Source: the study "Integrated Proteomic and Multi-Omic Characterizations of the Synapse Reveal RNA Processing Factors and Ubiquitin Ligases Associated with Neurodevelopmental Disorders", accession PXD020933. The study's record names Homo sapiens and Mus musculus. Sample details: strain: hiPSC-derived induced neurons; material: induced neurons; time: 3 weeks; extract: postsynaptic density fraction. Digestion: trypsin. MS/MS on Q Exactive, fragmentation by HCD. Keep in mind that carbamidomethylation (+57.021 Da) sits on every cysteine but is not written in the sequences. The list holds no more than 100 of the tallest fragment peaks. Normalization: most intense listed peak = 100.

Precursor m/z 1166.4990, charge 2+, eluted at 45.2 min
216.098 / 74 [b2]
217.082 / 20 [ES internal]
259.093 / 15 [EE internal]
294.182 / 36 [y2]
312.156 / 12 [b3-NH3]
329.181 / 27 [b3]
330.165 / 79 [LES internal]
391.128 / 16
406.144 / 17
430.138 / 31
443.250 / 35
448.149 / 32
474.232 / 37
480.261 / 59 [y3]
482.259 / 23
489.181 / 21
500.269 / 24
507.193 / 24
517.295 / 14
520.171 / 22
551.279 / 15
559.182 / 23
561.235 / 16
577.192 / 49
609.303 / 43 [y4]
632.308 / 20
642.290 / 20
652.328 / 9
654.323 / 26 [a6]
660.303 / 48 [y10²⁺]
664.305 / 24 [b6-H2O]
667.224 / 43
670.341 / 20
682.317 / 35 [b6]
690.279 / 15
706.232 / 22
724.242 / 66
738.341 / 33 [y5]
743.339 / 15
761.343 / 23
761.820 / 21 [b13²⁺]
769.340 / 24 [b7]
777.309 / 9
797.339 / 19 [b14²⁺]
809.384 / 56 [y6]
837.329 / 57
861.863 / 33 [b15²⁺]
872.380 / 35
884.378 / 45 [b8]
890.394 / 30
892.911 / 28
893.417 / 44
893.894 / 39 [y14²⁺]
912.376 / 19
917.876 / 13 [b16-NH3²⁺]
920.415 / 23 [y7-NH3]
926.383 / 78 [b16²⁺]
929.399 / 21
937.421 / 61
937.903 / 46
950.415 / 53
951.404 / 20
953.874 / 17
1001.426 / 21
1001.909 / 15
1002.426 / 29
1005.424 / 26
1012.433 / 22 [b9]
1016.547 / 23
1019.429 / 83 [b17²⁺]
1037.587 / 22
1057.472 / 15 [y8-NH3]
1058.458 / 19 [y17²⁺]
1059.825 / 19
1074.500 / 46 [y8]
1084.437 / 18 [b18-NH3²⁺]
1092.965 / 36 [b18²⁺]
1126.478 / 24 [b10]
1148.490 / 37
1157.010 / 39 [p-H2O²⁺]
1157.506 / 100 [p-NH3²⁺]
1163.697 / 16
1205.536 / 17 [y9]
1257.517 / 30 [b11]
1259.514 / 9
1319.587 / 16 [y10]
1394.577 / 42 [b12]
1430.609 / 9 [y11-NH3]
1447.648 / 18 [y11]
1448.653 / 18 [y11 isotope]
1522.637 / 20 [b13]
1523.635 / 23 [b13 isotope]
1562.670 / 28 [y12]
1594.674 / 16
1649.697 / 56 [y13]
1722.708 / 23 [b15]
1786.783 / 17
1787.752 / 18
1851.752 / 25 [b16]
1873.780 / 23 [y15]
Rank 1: SQLESHSDQNMHQAEEWFK as its M+1 isotope (fairly confident, 90%)
Elemental formula: C99H143N29O35S
Calculated mass: 2330.0022 Da
Cleavages seen: 17 of 18
Protein match: Neurofilament medium polypeptide (NEFM, P07197)
Taxon: Homo sapiens
Observed mass: 2330.983 Da (M+1 peak)
Order not shown by the fragments: S1-Q2